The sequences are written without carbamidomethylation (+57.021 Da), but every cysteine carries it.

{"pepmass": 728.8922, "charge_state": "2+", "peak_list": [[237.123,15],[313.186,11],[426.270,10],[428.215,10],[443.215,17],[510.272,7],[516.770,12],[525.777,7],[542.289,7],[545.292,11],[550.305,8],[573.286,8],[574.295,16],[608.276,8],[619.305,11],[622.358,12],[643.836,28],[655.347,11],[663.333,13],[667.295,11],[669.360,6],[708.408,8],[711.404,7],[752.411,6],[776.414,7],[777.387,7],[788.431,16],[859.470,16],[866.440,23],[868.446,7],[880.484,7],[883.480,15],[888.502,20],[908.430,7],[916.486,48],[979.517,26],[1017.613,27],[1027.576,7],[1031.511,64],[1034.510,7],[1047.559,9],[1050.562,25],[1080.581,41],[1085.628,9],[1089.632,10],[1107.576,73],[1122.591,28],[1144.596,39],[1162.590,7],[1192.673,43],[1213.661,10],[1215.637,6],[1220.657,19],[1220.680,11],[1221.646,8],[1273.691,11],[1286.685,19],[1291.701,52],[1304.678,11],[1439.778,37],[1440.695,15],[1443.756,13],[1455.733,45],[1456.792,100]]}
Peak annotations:
237.123,y(2)
313.186,b(4)
426.270,b(5)
545.292,b(11)-H2O++
574.295,y(5)
643.836,y(12)++
669.360,b(8)
788.431,y(6)
859.470,y(7)
883.480,b(9)
916.486,y(8)
1031.511,y(9)
1107.576,b(11)
1144.596,y(10)
1192.673,a(12)
1215.637,y(11)
1220.657,b(12)
1273.691,b(13)-H2O
1286.685,y(12)
1291.701,b(13)
Proposed peptide: AVAALDGAK[hydroxyisobutyryl]HSLAF, fairly confident, 90%
Mass error: -1.6 ppm; Matched intensity: 43%; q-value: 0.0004; Neutral mass: 1455.770 Da; Residues whose order the peaks leave open: A1-V2, H10-S11

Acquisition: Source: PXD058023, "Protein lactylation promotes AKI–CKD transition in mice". The sample under study is from Mus musculus. Conditions of this sample: material: kidney. The protease used was trypsin. Instrument used: timsTOF Pro. Charge deconvolution was applied to those fragments whose charge was readable.